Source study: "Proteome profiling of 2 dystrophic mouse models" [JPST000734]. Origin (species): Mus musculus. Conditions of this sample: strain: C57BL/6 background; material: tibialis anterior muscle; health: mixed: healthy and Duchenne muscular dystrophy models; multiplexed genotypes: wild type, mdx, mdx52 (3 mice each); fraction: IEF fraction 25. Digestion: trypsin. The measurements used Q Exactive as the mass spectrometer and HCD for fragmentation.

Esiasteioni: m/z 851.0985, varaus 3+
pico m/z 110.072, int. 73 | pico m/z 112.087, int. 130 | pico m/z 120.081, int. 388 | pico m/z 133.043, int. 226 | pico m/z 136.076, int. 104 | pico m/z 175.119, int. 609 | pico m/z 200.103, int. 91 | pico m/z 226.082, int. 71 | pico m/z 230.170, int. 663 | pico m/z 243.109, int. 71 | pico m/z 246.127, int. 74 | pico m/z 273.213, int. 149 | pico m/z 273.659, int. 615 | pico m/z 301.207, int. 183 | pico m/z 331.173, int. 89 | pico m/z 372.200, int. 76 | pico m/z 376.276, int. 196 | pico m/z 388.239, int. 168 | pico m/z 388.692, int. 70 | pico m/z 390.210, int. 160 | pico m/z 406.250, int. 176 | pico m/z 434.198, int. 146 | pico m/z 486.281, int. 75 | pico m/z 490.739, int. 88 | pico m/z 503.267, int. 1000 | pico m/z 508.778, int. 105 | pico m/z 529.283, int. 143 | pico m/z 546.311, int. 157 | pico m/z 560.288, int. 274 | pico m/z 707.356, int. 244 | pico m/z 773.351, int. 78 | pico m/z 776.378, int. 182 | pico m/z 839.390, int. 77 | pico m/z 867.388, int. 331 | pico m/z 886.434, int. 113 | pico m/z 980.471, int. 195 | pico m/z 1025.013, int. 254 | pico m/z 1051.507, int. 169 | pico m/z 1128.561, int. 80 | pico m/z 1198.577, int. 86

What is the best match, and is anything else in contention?
1. (+229.16)-ASDGFC(+57.02)IAQNIELIEDSQRR | 99%

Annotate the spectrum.
112.087 immonium R-NH3, 120.081 immonium F, 133.043 immonium C(cam), 175.119 y1, 200.103 internal AQ, 230.170 intact tag, 243.109 internal QN, 273.213 a1, 273.659 y4 2+, 301.207 b1, 331.173 y5 2+, 372.200 internal SQR, 388.239 b2, 503.267 b3, 508.778 y8 2+, 529.283 y4-NH3, 546.311 y4, 560.288 b4, 707.356 b5, 773.351 y6-NH3, 839.390 a6, 867.388 b6, 886.434 y7-NH3, 980.471 b7, 1025.013 y17 2+, 1051.507 b8, 1128.561 y9-NH3

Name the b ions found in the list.
b1, b2, b3, b4, b5, b6, b7 and b8.

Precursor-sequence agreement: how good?
Compared with the calculated m/z (851.0973), the error amounts to +1.5 ppm.

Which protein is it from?
Lymphocyte antigen 6C1 (Ly6c1, P0CW02), residues 48 to 67 (not unique: other genes encoding it, 1).